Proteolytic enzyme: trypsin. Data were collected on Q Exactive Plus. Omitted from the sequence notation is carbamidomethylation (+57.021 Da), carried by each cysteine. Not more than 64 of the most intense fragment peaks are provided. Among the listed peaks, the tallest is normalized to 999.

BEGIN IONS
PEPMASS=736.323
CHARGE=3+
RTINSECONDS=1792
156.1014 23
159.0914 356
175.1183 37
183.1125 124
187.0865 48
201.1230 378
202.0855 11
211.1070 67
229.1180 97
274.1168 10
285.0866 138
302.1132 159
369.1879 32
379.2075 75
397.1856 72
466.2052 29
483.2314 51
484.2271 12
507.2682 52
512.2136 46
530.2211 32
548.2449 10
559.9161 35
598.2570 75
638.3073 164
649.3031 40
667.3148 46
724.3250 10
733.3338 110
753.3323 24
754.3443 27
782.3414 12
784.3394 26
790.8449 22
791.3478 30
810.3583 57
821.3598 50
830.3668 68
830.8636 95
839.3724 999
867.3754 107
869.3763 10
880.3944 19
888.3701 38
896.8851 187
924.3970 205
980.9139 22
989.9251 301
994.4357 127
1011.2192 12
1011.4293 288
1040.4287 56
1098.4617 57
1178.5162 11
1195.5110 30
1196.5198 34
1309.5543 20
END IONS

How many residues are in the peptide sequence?
20 amino acid residues.

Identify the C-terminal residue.
R (arginine).

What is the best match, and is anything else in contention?
1. EVWDPDRNPSSGGGDMQGFR 0.99

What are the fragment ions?
y16^2+: 839.3724
a2: 201.1230
immonium W: 159.0914
y18^2+: 989.9251
y10: 1011.4293
y9: 924.3970
y17^2+: 896.8851
y5: 638.3073
internal-WD: 302.1132
b8-H2O: 994.4357
y14^2+: 733.3338
y8: 867.3754
b2: 229.1180
y16-NH3^2+: 830.8636
y12^2+: 598.2570
y3: 379.2075
b3-H2O: 397.1856
y16-H2O^2+: 830.3668
b2-H2O: 211.1070
y7: 810.3583
y11: 1098.4617
y4: 507.2682
internal-PDRN: 483.2314
b4-H2O: 512.2136
internal-PDRNPS: 667.3148
y17-NH3^2+: 888.3701
y1: 175.1183
b10: 1196.5198
internal-PDR: 369.1879
b4: 530.2211
y12: 1195.5110
y15^2+ iso1: 791.3478
y6: 753.3323
y18-H2O^2+: 980.9139
y15^2+: 790.8449
y13: 1309.5543
b7-H2O: 880.3944
b10-H2O: 1178.5162
y14-H2O^2+: 724.3250
internal-WD-CO: 274.1168

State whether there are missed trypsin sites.
Missed cleavage count: 1; located after R7.

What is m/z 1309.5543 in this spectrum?
That peak, m/z 1309.5543, is y13: the last 13 residues (NPSSGGGDMQGFR), charge 1+.